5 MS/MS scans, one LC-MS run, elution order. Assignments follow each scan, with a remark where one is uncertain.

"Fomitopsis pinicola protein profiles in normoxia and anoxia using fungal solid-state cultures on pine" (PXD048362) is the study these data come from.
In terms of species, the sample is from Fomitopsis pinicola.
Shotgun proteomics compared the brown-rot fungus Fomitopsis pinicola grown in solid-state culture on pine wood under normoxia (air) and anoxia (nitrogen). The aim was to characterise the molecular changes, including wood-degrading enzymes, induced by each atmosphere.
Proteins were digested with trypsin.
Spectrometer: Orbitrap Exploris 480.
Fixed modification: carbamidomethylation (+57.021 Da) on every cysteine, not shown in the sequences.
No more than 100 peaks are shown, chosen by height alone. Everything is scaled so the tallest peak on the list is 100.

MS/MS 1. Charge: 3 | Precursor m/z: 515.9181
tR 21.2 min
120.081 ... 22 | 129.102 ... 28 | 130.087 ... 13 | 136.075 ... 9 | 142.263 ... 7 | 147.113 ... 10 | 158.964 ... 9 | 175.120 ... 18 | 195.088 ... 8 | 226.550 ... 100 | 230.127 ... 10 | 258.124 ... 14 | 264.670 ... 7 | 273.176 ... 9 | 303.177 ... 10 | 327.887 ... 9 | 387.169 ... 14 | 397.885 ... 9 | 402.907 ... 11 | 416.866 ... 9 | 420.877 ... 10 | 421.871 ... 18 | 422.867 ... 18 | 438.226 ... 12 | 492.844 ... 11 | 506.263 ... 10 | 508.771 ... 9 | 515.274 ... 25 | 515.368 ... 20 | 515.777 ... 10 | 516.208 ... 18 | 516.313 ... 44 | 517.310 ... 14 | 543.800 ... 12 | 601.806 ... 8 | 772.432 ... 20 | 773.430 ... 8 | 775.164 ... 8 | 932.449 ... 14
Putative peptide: unidentified
Neutral mass: 1544.732 Da

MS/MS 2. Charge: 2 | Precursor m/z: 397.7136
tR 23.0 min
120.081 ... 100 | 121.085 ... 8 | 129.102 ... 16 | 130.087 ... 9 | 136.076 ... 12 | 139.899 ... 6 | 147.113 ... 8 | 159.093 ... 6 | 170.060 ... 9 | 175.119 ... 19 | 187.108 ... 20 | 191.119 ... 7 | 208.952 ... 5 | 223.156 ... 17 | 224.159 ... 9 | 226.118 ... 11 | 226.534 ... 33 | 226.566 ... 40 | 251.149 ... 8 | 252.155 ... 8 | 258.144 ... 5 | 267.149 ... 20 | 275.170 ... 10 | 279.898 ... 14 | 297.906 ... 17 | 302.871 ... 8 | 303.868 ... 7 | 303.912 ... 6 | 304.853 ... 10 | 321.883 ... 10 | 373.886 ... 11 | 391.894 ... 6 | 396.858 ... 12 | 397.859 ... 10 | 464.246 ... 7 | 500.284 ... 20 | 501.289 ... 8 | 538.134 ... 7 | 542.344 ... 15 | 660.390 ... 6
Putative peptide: none found
Neutral mass: 793.413 Da

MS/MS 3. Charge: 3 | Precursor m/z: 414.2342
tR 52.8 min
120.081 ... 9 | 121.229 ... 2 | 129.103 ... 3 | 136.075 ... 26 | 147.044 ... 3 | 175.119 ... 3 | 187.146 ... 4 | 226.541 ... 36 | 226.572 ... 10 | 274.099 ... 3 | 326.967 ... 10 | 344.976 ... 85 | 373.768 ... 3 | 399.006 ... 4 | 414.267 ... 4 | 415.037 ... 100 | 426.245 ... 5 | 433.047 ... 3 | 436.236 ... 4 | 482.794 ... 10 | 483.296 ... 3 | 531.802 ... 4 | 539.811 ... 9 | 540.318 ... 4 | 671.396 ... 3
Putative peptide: no reliable match
Neutral mass: 1239.681 Da

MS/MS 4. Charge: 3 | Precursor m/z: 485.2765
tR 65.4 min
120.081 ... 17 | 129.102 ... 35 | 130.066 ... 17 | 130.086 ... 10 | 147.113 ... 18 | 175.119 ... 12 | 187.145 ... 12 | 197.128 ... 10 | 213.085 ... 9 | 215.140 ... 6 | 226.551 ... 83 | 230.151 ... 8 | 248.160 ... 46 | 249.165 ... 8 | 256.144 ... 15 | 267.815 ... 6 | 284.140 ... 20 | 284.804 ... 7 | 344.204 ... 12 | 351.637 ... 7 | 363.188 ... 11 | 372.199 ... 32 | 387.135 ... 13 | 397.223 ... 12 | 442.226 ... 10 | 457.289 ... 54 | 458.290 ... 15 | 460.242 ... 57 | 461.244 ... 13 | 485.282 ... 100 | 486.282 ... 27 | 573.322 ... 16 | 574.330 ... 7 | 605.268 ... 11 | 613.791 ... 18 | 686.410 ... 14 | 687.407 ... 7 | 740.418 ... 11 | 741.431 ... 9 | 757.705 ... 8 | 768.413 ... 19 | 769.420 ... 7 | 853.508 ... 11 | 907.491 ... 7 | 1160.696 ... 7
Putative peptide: no reliable match
Neutral mass: 1452.808 Da

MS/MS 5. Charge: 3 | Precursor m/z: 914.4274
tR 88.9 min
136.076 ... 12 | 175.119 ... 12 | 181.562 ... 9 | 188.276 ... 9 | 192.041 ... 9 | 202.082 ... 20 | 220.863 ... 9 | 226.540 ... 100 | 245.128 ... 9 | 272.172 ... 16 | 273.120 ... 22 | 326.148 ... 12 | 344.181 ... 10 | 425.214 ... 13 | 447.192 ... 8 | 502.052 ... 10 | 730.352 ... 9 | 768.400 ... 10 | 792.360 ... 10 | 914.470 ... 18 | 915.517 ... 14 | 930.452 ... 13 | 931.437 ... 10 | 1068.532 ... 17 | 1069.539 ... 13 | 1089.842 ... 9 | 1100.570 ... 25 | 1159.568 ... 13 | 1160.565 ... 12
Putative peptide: no peptide assigned
Neutral mass: 2740.260 Da